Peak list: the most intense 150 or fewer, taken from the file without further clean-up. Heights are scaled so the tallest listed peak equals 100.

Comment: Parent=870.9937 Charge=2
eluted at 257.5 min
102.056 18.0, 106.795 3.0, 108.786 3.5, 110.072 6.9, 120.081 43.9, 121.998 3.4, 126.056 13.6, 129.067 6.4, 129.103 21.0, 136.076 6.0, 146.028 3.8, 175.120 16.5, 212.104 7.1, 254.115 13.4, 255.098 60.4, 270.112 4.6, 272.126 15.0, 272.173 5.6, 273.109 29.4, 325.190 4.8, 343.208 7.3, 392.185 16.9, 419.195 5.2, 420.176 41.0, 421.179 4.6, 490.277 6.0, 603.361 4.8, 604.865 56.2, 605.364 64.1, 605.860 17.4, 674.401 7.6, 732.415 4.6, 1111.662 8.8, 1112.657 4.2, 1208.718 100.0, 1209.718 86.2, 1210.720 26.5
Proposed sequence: [Carbamyl]-TQFLPPNLLALFAPR [near certain]
PTMs: carbamylation on the N-terminus
Elemental formula: C83H129N21O20
Error: +0.3 ppm
Taxon: Homo sapiens
Marked peaks: [(175.120, "y1"), (272.173, "y2"), (343.208, "y3"), (490.277, "y4"), (603.361, "y5"), (674.401, "y6"), (1111.662, "y10"), (1208.718, "y11"), (604.865, "y11++"), (212.104, "internal-PN"), (325.190, "internal-PNL"), (120.081, "F immonium"), (605.364, "y11++ 13C"), (605.860, "y11++ 13C2"), (1112.657, "y10 13C"), (1209.718, "y11 13C"), (1210.720, "y11 13C2")]

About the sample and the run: The sample was taken from Homo sapiens. Experimental condition: material: cell line; strain: IOSE397. For digestion, trypsin was used. The spectra were recorded with HCD fragmentation.